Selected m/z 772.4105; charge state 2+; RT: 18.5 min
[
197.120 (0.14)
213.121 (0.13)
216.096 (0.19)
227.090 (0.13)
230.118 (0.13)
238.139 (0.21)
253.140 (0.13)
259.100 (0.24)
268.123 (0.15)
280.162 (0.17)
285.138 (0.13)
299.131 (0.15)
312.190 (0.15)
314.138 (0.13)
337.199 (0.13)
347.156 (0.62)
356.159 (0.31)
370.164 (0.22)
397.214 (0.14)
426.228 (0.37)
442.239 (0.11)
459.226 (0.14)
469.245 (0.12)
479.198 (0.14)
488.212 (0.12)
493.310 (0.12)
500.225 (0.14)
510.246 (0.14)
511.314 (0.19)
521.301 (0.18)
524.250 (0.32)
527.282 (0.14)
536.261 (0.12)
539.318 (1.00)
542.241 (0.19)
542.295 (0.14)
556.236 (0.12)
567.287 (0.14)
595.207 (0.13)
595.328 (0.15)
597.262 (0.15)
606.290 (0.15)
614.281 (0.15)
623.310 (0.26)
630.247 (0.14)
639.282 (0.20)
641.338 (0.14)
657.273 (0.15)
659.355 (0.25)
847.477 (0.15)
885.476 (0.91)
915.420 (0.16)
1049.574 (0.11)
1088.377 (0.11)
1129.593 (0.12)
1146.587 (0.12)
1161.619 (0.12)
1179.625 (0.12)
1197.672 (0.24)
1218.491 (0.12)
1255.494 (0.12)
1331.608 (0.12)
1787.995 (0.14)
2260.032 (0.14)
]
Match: TNAATTVPVTQLPGSS
Confidence: high, 90%
Modifications: none | Molecular formula: C65H110N18O25 | Calculated monoisotopic mass: 1542.7890 Da | Explained intensity: 32% | Cleavages seen: 4 of 15 | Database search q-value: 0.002 | Protein: Secretory carrier-associated membrane protein 2 (SCAMP2, O15127) | Residues: 43-58 | Observed mass: 1542.806 Da
Peaks accounted for: 347.156 = y4, 885.476 = y9, 216.096 = b2, 459.226 = b5, 659.355 = b7, 1197.672 = b12, 442.239 = y5-H2O, 542.241 = b6-H2O, 641.338 = b7-H2O, 1179.625 = b12-H2O, 539.318 = PVTQL internal

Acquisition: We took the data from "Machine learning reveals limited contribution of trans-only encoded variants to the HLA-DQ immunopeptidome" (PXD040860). Organism of origin: Homo sapiens. Measurement was carried out with no protease digestion. Spectra from TripleTOF 5600.